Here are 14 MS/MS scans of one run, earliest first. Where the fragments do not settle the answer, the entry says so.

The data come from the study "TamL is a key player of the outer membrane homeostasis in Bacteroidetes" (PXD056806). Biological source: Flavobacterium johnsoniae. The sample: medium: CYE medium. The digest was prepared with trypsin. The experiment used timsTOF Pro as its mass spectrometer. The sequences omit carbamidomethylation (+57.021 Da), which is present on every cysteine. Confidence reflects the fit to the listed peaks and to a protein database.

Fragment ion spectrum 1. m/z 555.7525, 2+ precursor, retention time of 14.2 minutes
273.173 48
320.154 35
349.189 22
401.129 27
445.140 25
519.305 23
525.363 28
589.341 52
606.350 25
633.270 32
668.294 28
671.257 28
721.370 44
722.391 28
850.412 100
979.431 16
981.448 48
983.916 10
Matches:
* MEEDSSLTAK: 0.90
Chemical formula: C44H75N11O20S
What each peak is:
  519.305 y5
  606.350 y6
  721.370 y7
  850.412 y8

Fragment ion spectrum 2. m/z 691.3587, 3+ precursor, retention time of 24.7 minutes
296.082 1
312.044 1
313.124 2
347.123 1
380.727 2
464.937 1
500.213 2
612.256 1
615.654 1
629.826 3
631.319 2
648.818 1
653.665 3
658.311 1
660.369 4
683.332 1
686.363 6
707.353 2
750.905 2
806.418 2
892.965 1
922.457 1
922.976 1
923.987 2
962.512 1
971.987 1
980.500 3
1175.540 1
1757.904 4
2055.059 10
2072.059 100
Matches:
* INSEEKIPSNNSVIKEDR: 0.90
Chemical formula: C86H146N26O33
What each peak is:
  660.369 y5
  629.826 y11²⁺
  686.363 y12²⁺
  1757.904 y15
  922.976 y16²⁺
  615.654 y16³⁺
  653.665 y17³⁺
  806.418 y14-NH3²⁺
  683.332 b6-H2O
  980.500 b9-H2O
  648.818 b12-NH3²⁺
  2072.059 precursor

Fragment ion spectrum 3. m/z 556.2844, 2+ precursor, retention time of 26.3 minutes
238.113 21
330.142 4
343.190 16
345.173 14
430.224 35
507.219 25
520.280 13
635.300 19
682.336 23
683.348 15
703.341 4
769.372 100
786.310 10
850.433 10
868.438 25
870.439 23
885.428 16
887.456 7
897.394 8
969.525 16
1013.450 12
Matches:
* GSVVSYATEAK: 0.90
Chemical formula: C48H78N12O18
What each peak is:
  682.336 y6
  769.372 y7
  868.438 y8
  430.224 b5
  850.433 y8-H2O

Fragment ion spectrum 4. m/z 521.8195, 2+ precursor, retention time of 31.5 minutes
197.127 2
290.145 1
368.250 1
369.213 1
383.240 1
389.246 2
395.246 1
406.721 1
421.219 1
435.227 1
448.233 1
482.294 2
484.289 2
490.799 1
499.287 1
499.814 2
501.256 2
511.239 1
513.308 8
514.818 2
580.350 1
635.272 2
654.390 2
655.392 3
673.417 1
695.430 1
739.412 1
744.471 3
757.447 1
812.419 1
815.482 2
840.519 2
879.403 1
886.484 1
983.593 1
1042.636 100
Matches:
* RAALIETIR: 0.90
Chemical formula: C45H83N15O13
What each peak is:
  389.246 y3
  744.471 y6
  654.390 b6
  395.246 b4-NH3
  369.213 b7-H2O²⁺
  513.308 precursor-NH3²⁺
  1042.636 precursor

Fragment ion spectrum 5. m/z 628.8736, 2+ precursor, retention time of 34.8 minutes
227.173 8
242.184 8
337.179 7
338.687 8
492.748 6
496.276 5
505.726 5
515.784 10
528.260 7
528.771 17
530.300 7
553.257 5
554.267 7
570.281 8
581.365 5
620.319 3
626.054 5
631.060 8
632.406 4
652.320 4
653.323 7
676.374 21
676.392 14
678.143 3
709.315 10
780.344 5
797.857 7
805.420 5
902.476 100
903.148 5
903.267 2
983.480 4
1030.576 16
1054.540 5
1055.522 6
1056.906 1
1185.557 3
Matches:
* IIKPEPGAIYR: 0.90
Chemical formula: C59H97N15O15
What each peak is:
  676.374 y6
  338.687 y6²⁺
  805.420 y7
  902.476 y8
  1030.576 y9
  515.784 y9²⁺
  227.173 b2
  581.365 b5
  242.184 int(IK)

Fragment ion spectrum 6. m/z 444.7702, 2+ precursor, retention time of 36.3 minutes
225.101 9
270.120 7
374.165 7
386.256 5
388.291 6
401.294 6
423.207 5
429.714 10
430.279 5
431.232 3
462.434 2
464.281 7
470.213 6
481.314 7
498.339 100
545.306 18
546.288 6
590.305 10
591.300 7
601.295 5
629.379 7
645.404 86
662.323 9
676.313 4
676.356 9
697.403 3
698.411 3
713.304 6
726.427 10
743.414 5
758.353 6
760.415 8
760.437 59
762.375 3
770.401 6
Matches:
* KDFPILR: 0.98
Chemical formula: C42H69N11O10
What each peak is:
  401.294 y3
  498.339 y4
  645.404 y5
  760.437 y6
  481.314 y4-NH3
  743.414 y6-NH3
  374.165 b3-NH3
  697.403 b6-NH3

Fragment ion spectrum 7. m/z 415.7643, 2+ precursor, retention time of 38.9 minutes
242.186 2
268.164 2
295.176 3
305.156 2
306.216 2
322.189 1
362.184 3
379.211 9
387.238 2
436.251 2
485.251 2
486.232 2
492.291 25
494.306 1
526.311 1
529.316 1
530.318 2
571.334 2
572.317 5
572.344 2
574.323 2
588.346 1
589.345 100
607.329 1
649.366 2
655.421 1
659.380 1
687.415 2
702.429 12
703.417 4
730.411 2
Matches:
* KIAASGRK: 0.70
What each peak is:
  589.345 y6
  295.176 y6²⁺
  702.429 y7
  242.186 b2
  571.334 y6-H2O
  572.317 y6-NH3

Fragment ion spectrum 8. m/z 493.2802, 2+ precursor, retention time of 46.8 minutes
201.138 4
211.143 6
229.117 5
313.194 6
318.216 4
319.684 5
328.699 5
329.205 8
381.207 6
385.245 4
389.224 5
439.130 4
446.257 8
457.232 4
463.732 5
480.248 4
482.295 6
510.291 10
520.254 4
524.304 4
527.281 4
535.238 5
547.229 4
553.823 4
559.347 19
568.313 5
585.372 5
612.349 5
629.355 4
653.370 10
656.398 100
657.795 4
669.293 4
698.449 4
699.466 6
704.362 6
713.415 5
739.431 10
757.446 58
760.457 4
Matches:
* EVTPLEGLK: 0.99
Chemical formula: C44H76N10O15
What each peak is:
  446.257 y4
  559.347 y5
  656.398 y6
  328.699 y6²⁺
  757.446 y7
  229.117 b2
  739.431 y7-H2O
  211.143 int(PL)
  510.291 int(PLEGL)

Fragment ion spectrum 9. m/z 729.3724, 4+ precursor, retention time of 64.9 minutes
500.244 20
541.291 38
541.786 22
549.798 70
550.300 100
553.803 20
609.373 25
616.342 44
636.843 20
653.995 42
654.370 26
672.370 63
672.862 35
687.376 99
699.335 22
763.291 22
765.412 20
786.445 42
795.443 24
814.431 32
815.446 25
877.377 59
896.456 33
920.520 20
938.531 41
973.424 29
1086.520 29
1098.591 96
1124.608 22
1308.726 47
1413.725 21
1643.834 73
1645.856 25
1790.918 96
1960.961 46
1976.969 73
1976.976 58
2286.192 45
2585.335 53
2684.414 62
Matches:
* ETVNGKPLVWFDNAATTQKPQSVIDR: 0.90
Chemical formula: C129H204N36O41
What each peak is:
  814.431 y7
  636.843 y11²⁺
  672.370 y12²⁺
  1643.834 y15
  1790.918 y16
  1976.976 y17
  2286.192 y20
  2585.335 y23
  2684.414 y24
  938.531 b9
  1124.608 b10
  920.520 b9-H2O
  553.803 b10-H2O²⁺
Another precursor seems to contribute: GVITDSDGMPLPGASVAVQGGQK [z=3] - y6 616.342, y7 687.376, y8 786.445, b10 973.424, b11 1086.520, y12 1098.591, y14 1308.726

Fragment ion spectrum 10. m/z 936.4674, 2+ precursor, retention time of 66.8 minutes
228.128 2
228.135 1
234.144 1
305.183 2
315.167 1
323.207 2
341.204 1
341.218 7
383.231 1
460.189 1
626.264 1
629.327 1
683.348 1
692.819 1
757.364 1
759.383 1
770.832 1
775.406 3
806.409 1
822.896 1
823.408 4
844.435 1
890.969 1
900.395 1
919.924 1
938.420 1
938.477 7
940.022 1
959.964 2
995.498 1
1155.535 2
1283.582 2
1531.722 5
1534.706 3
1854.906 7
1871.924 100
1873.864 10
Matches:
* NLLFTEGCIEKFDASK: 0.90
Chemical formula: C83H130N20O27S
What each peak is:
  234.144 y2
  305.183 y3
  1283.582 y11
  692.819 y12²⁺
  1531.722 y13
  822.896 y14²⁺
  228.135 b2
  341.218 b3
  775.406 b7
  806.409 y7-H2O
  757.364 y13-H2O²⁺
  323.207 b3-H2O
  1871.924 precursor

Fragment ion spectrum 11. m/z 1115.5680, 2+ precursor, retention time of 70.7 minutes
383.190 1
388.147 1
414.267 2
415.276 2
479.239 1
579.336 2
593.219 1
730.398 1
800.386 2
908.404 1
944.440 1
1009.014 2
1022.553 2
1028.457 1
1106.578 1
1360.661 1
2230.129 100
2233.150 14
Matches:
* ITALAFEYIKDEDGSYPAVK: 0.60
What each peak is:
  414.267 y4
  1022.553 b9
  1106.578 precursor-H2O²⁺
  2230.129 precursor

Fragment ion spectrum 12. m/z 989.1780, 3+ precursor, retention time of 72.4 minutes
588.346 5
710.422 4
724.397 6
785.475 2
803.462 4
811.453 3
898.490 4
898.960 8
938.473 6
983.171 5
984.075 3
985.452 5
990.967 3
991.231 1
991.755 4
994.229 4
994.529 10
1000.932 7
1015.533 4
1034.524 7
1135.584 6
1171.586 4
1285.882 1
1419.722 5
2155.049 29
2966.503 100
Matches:
* LGLDGELLSDSASFNTAALTGESKPDTKK: 0.60
What each peak is:
  588.346 y5
  803.462 y7
  1034.524 y20²⁺
  2155.049 y21
  811.453 b8
  898.490 b9
  1171.586 b12
  983.171 precursor-H2O³⁺

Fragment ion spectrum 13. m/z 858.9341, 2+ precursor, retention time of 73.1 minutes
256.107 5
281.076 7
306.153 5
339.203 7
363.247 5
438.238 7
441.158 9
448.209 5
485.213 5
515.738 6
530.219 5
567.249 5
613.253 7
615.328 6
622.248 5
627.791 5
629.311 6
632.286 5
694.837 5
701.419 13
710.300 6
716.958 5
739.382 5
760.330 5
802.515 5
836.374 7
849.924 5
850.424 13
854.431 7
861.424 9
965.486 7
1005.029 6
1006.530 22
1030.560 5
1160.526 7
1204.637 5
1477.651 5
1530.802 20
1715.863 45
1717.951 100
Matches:
* DATGNLDETVIEQIAK: 0.60
What each peak is:
  701.419 y6
  1030.560 y9
  1530.802 y14
  849.924 precursor-H2O²⁺
  850.424 precursor-NH3²⁺

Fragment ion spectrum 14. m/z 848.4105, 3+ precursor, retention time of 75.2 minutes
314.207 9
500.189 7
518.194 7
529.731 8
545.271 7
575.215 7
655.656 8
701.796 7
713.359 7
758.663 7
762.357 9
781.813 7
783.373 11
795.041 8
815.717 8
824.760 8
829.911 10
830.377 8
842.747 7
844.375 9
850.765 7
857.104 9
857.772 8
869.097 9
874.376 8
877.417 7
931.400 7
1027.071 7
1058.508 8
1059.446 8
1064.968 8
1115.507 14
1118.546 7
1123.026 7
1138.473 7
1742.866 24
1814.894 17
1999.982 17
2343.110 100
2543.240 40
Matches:
* TVLDDWAWAQQNYSFTIDKNK: 0.90
Chemical formula: C116H167N29O36
What each peak is:
  1742.866 y14
  1999.982 y16
  1115.507 y18²⁺
  2343.110 y19
  314.207 b3
  1058.508 b9
  783.373 b7-H2O
  842.747 precursor-NH3³⁺
  2543.240 precursor